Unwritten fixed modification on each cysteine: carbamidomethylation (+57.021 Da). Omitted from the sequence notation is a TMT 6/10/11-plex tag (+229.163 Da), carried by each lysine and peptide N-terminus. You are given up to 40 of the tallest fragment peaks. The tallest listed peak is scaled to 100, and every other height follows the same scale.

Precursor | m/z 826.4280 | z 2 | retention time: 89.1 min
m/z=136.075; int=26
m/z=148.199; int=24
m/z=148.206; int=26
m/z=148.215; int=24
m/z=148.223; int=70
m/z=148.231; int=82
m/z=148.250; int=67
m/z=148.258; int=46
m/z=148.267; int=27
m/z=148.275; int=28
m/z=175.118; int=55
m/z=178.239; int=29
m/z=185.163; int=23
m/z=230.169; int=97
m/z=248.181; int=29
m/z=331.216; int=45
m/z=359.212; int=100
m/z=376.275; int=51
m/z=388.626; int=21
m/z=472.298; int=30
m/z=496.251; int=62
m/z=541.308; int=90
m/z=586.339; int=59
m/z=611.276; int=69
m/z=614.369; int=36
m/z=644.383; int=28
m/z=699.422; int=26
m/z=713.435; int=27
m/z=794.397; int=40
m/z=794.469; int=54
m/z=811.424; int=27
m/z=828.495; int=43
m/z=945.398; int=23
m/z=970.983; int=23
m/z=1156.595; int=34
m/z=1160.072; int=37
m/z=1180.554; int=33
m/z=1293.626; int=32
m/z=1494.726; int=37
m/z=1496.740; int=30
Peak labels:
359.21 → b1
230.17 → cleaved tag
611.28 → y5
496.25 → y4
586.34 → b3
175.12 → y1
331.22 → a1
1156.60 → b8
1180.55 → y10
1293.63 → y11
472.30 → b2
699.42 → b4
136.08 → Y immonium
Proposed sequence: ELNIQVDDSYAR
How sure: high
Also possible: none found
Mods: only the fixed ones
Calculated monoisotopic mass: 1650.8416 Da
Precursor mass error: -0.1 ppm
Cleavages seen: 7 of 11
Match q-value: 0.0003
Protein: Phosphoinositide phospholipase C (PLCD1, A0ABI7WPV0)
Residues: 192-203
Species: Felis catus
Neutral mass: 1650.841 Da

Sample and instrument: In terms of species, the sample is from Felis catus. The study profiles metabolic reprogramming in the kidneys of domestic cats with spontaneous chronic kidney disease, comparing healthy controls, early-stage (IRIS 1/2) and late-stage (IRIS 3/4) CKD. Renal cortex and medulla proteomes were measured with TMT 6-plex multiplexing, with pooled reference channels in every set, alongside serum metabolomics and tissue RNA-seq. Conditions of this sample: material: kidney cortex. The digest was prepared with trypsin. The mass spectrometer was Orbitrap Fusion Lumos.